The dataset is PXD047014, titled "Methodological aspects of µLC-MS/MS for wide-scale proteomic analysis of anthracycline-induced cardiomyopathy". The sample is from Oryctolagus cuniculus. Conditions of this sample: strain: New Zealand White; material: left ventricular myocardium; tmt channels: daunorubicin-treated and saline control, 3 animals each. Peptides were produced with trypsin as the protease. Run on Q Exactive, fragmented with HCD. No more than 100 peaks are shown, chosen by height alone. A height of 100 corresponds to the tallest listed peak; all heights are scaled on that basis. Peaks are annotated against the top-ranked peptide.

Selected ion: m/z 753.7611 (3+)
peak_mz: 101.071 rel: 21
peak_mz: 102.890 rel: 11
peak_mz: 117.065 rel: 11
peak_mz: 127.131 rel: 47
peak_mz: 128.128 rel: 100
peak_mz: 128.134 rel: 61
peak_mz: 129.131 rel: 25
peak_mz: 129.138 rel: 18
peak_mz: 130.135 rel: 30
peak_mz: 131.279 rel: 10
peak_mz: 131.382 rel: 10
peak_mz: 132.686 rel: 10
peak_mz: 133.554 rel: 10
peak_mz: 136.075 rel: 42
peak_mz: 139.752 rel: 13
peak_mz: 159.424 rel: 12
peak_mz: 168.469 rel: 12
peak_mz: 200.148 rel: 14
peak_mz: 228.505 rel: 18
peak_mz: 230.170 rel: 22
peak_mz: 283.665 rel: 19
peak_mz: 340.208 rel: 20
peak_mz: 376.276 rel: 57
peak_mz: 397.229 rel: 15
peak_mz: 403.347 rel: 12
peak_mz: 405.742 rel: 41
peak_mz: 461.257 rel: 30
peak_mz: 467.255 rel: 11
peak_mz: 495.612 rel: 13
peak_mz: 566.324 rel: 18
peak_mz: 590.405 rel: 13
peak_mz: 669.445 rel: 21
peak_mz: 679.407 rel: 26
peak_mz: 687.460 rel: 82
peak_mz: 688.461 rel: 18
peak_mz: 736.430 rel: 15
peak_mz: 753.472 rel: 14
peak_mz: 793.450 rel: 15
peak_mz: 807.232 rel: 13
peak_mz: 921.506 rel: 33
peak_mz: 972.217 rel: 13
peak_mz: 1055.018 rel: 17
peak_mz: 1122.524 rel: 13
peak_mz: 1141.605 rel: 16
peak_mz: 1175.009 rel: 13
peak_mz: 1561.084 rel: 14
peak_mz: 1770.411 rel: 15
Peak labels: y1 +K[+229.1629] (376.28), y3 +TI (590.41), y4 +P (687.46), b3 +[+229.1629]-HQA (566.32), b3++ (283.67), b4 +L (679.41), b4++ (340.21), b5 +G (736.43), b6 +G (793.45), b6++ (397.23), b7 +Q (921.51), b7++ (461.26), b9 +YG (1141.61), y4-H2O (669.45), Q immonium (101.07), Y immonium (136.08), tag ion (230.17), reporter ion (127.13), reporter ion (128.13), reporter ion (128.13), reporter ion (129.13), reporter ion (129.14), reporter ion (130.14), y4 isotope (688.46)
Top candidate: [+229.1629]-HQALGGQYGVQGFPTIK[+229.1629] - secure, 99%
Modified residues: a TMT 6/10/11-plex tag on the N-terminus and a TMT 6/10/11-plex tag on K17
Molecular formula: C98[13C]8H165N25[15N]2O27
Precursor mass error: +1.7 ppm
Protein: Protein disulfide-isomerase A6 (PDIA6, G1T4H3)
Organism: Oryctolagus cuniculus
Measured neutral mass: 2258.261 Da
Order not shown by the fragments: H1-A3, Y8-G9, V10-F13, T15-I16